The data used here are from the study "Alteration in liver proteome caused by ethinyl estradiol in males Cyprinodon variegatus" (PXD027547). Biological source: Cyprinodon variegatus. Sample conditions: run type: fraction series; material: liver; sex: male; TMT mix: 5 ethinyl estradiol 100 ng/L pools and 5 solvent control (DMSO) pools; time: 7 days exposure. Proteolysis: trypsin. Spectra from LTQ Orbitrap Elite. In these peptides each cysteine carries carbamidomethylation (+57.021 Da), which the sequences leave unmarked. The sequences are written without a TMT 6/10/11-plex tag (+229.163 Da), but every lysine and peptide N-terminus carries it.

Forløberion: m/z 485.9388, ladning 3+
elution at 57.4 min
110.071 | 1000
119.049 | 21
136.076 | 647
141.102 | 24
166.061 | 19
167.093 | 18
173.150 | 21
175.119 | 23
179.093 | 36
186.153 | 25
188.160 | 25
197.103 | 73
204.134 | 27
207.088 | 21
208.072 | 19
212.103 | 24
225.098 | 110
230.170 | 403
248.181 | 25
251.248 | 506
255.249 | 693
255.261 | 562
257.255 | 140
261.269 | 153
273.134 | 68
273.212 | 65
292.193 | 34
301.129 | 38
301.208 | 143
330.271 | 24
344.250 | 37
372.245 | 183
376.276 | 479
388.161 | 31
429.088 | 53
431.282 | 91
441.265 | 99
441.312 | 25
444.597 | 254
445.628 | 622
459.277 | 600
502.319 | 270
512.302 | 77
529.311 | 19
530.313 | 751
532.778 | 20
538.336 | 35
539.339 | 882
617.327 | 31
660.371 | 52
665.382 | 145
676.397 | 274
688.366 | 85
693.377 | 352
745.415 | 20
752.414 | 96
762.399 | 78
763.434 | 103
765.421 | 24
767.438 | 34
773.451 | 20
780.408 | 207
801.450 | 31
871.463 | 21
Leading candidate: AASAYSHYK
Probability: 0.99
Mods: only the fixed ones
Precursor mass error: +1.5 ppm
Intensity explained: 66%
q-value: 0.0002
Species: Cyprinodon variegatus
Neutral mass: 1454.795 Da
Order taken from the database: none
Ions assigned: 110.071 [immonium H] | 136.076 [immonium Y] | 197.103 [int(SH-28)] | 207.088 [int(SH-18)] | 225.098 [int(SH)] | 230.170 [cleaved tag] | 273.134 [int(HY-28)] | 273.212 [a1] | 301.129 [int(HY)] | 301.208 [b1] | 344.250 [a2] | 372.245 [b2] | 376.276 [y1] | 388.161 [int(YSH)] | 431.282 [a3] | 441.265 [b3-18] | 459.277 [b3] | 502.319 [a4] | 512.302 [b4-18] | 530.313 [b4] | 539.339 [y2] | 665.382 [a5] | 676.397 [y3] | 693.377 [b5] | 745.415 [y4-18] | 752.414 [a6] | 762.399 [b6-18] | 763.434 [y4] | 780.408 [b6]